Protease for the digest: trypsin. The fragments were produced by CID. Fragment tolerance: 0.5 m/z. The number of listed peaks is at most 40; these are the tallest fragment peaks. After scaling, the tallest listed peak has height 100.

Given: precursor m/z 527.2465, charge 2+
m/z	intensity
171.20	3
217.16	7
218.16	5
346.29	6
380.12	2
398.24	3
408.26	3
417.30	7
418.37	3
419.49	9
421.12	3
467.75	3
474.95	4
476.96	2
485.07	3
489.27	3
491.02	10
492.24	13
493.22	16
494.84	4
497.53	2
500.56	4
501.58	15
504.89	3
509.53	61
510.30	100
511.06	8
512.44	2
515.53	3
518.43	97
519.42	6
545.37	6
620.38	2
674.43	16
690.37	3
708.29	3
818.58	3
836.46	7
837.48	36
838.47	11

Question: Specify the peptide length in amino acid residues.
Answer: Length: 9 residues.

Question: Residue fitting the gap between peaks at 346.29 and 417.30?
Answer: Subtraction gives 71.01, which matches the residue mass of alanine (A) (71.04).

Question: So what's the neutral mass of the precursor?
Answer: The value is 1052.478 Da, the product of (m/z − 1.00728) and 2.

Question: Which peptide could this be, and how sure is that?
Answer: TDYEQAQAK
Reliability: high

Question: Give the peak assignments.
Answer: b2 at 217.16 | y3 at 346.29 | b3 at 380.12 | y4 at 417.30 | y7++ at 419.49 | y8++ at 476.96 | b4-NH3 at 492.24 | precursor-H2O++ at 518.43 | y5 at 545.37 | b5-NH3 at 620.38 | y6 at 674.43 | b6-H2O at 690.37 | b6 at 708.29 | b7 at 836.46 | y7 at 837.48 | y7 M+1 at 838.47

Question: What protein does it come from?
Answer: Multidrug efflux pump subunit AcrA (Membrane-fusion protein) (SAMN02745229_00488, A0A1M5T5S8, Butyrivibrio fibrisolvens), residues 460 to 468.

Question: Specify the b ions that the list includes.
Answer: b2, b3, b6 and b7.

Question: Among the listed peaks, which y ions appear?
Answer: y3, y4, y5, y6, y7 and y8.

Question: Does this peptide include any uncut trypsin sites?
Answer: No missed cleavages.